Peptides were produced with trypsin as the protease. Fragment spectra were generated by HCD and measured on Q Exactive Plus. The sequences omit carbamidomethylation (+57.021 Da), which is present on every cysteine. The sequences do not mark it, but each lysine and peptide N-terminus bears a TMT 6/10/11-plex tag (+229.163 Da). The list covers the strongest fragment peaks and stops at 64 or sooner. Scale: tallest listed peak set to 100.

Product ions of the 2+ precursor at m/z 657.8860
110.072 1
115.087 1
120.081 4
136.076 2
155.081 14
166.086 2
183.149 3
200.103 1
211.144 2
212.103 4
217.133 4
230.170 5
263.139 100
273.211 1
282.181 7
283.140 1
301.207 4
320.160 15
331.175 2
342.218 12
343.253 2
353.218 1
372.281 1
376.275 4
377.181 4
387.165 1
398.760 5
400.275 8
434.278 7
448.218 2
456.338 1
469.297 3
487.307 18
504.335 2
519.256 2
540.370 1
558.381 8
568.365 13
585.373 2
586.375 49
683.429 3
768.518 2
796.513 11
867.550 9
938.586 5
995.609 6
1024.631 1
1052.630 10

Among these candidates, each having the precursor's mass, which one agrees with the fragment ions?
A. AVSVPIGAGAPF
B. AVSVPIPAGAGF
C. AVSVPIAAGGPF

Answer C: AVSVPIAAGGPF.

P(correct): 0.99
Ions assigned: 166.086 [y1 +F] | 263.139 [y2 +P] | 320.160 [y3 +G] | 377.181 [y4 +G] | 448.218 [y5 +A] | 519.256 [y6 +A] | 301.207 [b1 +A] | 400.275 [b2 +V] | 487.307 [b3 +S] | 586.375 [b4 +V] | 683.429 [b5 +P] | 796.513 [b6 +I] | 867.550 [b7 +A] | 938.586 [b8 +A] | 995.609 [b9 +G] | 1052.630 [b10 +G] | 469.297 [b3-H2O] | 568.365 [b4-H2O] | 273.211 [a1] | 372.281 [a2] | 558.381 [a4] | 768.518 [a6] | 1024.631 [a10] | 155.081 [int(GP)] | 183.149 [int(PI-CO)] | 200.103 [int(AAG)] | 211.144 [int(PI)] | 212.103 [int(GGP)] | 282.181 [int(PIA)] | 283.140 [int(AGGP)] | 353.218 [int(PIAA)] | 120.081 [immonium F] | 230.170 [whole tag]